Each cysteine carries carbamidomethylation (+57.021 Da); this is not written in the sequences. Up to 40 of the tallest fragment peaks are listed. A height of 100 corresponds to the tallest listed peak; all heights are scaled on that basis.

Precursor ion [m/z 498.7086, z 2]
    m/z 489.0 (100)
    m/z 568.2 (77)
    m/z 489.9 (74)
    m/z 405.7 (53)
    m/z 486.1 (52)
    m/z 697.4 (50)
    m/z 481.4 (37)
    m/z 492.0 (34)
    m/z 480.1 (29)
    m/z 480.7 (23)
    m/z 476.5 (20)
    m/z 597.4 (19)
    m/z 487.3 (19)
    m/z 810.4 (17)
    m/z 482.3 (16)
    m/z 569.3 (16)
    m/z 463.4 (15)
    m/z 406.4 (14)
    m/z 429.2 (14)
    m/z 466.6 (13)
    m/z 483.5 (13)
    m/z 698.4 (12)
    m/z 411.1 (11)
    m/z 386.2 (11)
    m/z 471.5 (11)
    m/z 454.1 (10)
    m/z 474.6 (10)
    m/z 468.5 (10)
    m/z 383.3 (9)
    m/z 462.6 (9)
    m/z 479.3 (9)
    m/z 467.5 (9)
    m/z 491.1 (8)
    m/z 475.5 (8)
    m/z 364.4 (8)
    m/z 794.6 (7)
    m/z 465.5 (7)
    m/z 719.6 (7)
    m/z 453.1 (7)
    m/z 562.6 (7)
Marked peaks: 568.2 [y5], 697.4 [y6], 810.4 [y7], 405.7 [y7 2+], 463.4 [y8 2+], 429.2 [b4], 486.1 [b5], 487.3 [b5 isotope], 569.3 [y5 isotope], 698.4 [y6 isotope]
Ranked matches:
#1 ADLEGM(+15.99)CGK (confidence 0.99)
Elemental formula: C38H65N11O16S2
Calculated monoisotopic mass: 995.4052 Da
Explained intensity: 37%
Backbone bonds with an ion: 5 of 8
Protein's organism: Mus musculus

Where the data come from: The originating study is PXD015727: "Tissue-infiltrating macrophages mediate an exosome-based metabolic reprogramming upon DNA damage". Source species: Mus musculus. Sample details: run type: fraction series; material: bone marrow-derived macrophage conditioned medium; medium: serum-free medium; time: 24 hours culture; extract: SDS-PAGE gel slices, in-gel trypsin digest. For digestion, trypsin was used. Note that the instrument was LTQ Orbitrap. Fragments were measured at unit resolution, so match them within 0.5 m/z.